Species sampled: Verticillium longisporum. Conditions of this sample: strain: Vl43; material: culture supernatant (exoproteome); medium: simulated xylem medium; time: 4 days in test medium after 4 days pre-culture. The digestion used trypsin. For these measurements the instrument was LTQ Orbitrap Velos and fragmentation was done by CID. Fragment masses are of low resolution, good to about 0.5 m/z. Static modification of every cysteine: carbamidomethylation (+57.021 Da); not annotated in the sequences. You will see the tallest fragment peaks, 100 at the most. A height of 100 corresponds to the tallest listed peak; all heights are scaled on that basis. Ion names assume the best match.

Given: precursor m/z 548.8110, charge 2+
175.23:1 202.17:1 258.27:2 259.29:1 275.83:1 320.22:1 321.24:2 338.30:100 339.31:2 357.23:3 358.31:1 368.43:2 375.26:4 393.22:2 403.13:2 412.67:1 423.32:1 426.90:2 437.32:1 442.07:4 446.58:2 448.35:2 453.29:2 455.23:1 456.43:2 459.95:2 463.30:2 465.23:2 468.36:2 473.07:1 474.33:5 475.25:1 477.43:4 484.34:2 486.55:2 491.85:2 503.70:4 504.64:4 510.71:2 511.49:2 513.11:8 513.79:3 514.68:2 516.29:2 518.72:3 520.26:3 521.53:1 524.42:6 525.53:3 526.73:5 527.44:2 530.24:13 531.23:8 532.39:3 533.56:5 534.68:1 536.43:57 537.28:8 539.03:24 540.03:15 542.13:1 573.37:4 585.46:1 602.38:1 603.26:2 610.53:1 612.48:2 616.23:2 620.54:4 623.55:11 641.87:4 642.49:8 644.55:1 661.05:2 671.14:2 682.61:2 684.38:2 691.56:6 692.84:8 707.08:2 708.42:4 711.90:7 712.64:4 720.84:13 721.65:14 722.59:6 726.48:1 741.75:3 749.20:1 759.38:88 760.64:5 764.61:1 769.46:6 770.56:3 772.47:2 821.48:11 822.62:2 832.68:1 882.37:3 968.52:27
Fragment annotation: 321.24 is y2-NH3 | 338.30 is y2 | 357.23 is b3-H2O | 375.26 is b3 | 456.43 is b4-H2O | 474.33 is b4 | 475.25 is b4 isotope | 524.42 is y4 | 525.53 is y4 isotope | 573.37 is b5 | 623.55 is y5 | 759.38 is b7 | 821.48 is y7 | 822.62 is y7 isotope | 968.52 is y8
Ranking:
1) KFVVVADYR (prob. 99%)
Molecular formula: C52H81N13O13
Precursor mass error: -0.2 ppm
Cleavages seen: 6 of 8
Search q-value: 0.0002
Neutral mass: 1095.607 Da